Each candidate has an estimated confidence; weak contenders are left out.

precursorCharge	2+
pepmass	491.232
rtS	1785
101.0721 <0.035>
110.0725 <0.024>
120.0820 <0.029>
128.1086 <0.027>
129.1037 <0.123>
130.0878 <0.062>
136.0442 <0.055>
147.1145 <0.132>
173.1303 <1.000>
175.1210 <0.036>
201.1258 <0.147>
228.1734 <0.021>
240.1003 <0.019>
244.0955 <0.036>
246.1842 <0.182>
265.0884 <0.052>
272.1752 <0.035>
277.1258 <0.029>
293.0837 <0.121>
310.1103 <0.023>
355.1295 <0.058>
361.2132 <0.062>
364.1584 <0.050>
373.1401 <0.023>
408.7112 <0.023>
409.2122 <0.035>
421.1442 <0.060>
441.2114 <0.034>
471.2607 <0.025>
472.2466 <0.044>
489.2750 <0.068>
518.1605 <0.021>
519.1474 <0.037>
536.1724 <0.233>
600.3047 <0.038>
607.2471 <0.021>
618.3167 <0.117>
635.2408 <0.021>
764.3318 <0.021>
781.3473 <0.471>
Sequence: SLM(diox)EQDVK (fairly confident)
Mods: dioxidation on M3; Formula: C39H68N10O17S; Calculated mass: 980.4485 Da; Order taken from the database: S1-L2
Labelled peaks: {"173.13": "a2", "781.35": "y6", "536.17": "int(M(diox)EQD)", "246.18": "y2", "201.13": "b2", "147.11": "y1", "129.10": "y1-H2O", "293.08": "int(M(diox)E)", "618.32": "y5", "489.28": "y4", "130.09": "y1-NH3", "361.21": "y3", "421.14": "int(M(diox)EQ)", "355.13": "int(EQD-H2O)", "265.09": "int(M(diox)E-CO)", "364.16": "b3", "472.25": "y4-NH3", "600.30": "y5-H2O", "244.10": "int(QD)", "101.07": "imm(Q)", "277.13": "int(LM(diox))", "471.26": "y4-H2O", "373.14": "int(EQD)", "228.17": "y2-H2O"}

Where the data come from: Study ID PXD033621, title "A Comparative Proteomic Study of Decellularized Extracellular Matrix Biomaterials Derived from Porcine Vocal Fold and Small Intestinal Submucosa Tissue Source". The sample comes from Sus scrofa. Recorded for this sample: material: small intestinal submucosa; treatment: decellularized (commercial). Proteins were cut into peptides with trypsin. Which instrument? Orbitrap Fusion.